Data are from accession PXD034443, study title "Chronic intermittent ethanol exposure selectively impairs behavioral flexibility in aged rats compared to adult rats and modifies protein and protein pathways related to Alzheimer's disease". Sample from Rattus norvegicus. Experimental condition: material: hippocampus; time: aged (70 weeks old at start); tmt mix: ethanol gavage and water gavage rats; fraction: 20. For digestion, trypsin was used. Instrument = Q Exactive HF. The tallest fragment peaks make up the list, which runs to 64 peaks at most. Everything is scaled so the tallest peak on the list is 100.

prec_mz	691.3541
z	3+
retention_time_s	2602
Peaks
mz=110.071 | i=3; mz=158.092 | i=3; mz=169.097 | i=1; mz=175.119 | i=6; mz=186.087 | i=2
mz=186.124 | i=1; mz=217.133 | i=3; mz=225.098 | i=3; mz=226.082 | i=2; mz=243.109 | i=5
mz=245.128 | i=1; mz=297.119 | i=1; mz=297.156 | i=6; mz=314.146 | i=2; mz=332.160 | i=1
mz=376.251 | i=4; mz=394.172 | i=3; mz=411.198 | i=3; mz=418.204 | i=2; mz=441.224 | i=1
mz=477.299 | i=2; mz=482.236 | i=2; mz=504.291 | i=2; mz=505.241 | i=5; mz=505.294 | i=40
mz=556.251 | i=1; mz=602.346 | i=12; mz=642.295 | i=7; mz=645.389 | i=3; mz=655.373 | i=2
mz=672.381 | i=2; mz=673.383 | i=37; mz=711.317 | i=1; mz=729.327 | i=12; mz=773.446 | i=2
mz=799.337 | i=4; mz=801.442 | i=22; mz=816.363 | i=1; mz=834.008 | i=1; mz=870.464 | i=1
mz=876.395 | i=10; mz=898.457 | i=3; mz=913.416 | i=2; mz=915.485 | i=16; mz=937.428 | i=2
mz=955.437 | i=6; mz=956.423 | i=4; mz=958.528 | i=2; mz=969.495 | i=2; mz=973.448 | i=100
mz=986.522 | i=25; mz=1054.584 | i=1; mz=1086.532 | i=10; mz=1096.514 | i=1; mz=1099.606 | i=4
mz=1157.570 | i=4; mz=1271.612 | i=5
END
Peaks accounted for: 175.119 [y1 +R], 418.204 [y4 +AGD], 505.241 [y5 +S], 642.295 [y6 +H], 729.327 [y7 +S], 876.395 [y8 +F], 973.448 [y9 +P], 1086.532 [y10 +L], 1157.570 [y11 +A], 1271.612 [y12 +N], 376.251 [b1 +(+304.21)-A], 505.294 [b2 +E], 602.346 [b3 +P], 673.383 [b4 +A], 801.442 [b5 +Q], 915.485 [b6 +N], 986.522 [b7 +A], 1099.606 [b8 +L], 158.092 [y1-NH3], 711.317 [y7-H2O], 955.437 [y9-H2O], 956.423 [y9-NH3], 655.373 [b4-H2O], 898.457 [b6-NH3], 969.495 [b7-NH3], 477.299 [a2], 645.389 [a4], 773.446 [a5], 958.528 [a7], 169.097 [internal PA], 186.087 [internal NA], 217.133 [internal PF-CO], 225.098 [internal SH], 243.109 [internal QN], 245.128 [internal PF], 297.156 [internal PAQ], 314.146 [internal AQN], 332.160 [internal PFS], 411.198 [internal PAQN], 482.236 [internal PAQNA], 556.251 [internal PFSHS], 110.071 [immonium H]
Assignment: (+304.21)-AEPAQNALPFSHSAGDR (firm, 99%)
PTMs: a TMTpro tag on the N-terminus
Theoretical neutral mass: 2071.0408 Da
Precursor error: -0.1 ppm
Matched intensity: 94%
Bonds covered: 14 of 16
Source protein: Homer protein homolog 1 (Homer1, Q9Z214)
Observed mass: 2071.040 Da
Order taken from the database: A14-D16